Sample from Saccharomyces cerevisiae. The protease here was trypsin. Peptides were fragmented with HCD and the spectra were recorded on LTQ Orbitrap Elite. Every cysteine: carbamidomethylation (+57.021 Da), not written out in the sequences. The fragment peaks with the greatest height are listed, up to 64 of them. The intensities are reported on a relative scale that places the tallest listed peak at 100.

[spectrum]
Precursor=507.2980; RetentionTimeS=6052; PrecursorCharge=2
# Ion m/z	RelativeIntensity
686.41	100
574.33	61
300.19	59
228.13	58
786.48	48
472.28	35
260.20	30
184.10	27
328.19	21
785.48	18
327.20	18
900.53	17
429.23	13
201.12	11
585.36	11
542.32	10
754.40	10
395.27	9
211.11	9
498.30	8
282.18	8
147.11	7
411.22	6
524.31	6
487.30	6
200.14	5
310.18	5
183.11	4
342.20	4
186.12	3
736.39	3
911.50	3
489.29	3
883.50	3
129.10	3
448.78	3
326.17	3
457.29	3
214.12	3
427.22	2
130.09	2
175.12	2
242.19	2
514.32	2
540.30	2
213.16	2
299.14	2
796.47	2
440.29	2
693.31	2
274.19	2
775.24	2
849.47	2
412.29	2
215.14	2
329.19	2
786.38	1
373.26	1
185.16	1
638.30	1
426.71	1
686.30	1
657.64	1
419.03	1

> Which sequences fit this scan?
K[Succinyl]VTLPDLK
ID confidence: strong

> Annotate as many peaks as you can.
{"147.11": "y1", "260.20": "y2", "472.28": "y4", "585.36": "y5", "686.41": "y6", "785.48": "y7", "328.19": "b2", "429.23": "b3", "542.32": "b4", "754.40": "b6", "129.10": "y1-H2O", "130.09": "y1-NH3", "242.19": "y2-H2O", "310.18": "b2-H2O", "411.22": "b3-H2O", "524.31": "b4-H2O", "736.39": "b6-H2O", "849.47": "b7-H2O", "201.12": "a1", "300.19": "a2", "514.32": "a4", "498.30": "p-H2O²⁺", "215.14": "internal TL", "326.17": "internal LPD"}

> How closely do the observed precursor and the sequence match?
+1.0 ppm, based on a calculated m/z of 507.2975.

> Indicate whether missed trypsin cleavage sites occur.
No.

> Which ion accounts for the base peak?
m/z 686.41 represents y6, namely the last 6 residues (TLPDLK), charge 1+.

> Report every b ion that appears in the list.
b2, b3, b4 and b6.